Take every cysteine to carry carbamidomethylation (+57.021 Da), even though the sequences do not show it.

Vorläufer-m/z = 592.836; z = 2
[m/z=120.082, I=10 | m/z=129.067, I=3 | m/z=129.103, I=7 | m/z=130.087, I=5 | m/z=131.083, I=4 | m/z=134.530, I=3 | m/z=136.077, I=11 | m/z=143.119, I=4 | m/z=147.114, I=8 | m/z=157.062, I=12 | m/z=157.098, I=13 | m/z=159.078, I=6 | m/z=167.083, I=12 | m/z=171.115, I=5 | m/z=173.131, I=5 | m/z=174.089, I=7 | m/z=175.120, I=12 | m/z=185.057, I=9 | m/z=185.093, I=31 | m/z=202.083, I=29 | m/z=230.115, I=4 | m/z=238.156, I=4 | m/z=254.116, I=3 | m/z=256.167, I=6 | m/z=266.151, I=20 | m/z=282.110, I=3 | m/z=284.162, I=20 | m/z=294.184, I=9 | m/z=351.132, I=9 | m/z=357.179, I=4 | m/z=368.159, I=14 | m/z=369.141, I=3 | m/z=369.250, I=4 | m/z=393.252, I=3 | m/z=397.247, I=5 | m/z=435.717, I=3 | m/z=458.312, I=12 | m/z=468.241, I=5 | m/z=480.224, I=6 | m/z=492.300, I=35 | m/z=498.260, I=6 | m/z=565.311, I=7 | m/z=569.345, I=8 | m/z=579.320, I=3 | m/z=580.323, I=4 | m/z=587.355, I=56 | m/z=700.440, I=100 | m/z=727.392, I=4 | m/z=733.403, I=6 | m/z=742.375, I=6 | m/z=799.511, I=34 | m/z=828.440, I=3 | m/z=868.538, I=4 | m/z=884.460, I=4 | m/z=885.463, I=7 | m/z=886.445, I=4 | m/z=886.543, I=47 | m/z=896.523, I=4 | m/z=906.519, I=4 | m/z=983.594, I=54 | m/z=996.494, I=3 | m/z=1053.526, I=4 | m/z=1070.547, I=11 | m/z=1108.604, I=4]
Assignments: y6 at 700.440, y5 at 587.355, y9 at 983.594, y8 at 886.543, y9(2+) at 492.300, y7 at 799.511, int PS at 185.093, b2 at 202.083, int PSV at 284.162, int PSV-18 at 266.151, b4-18 at 368.159, int PS-28 at 157.098, y4 at 458.312, y1 at 175.120, int PS-18 at 167.083, b2-17 at 185.057, y5(2+) at 294.184, a2 at 174.089, int GL at 171.115, int PSVL at 397.247, y8-18 at 868.538, int GL-28 at 143.119, b4-17 at 369.141, b3-17 at 282.110
Proposed peptide: SNPSVLQ(deam)GLLR
ID confidence: 99%
Could also be: none in contention
Modified residues: deamidation on Q7 | Elemental formula: C51H89N15O17 | Theoretical neutral mass: 1183.6561 Da | Bonds covered: 7 of 10 | Measured neutral mass: 1183.657 Da | Residues whose order the peaks leave open: S1-N2, G8-L10

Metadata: Protease used: trypsin. For these measurements the instrument was Orbitrap Exploris 480 and fragmentation was done by HCD.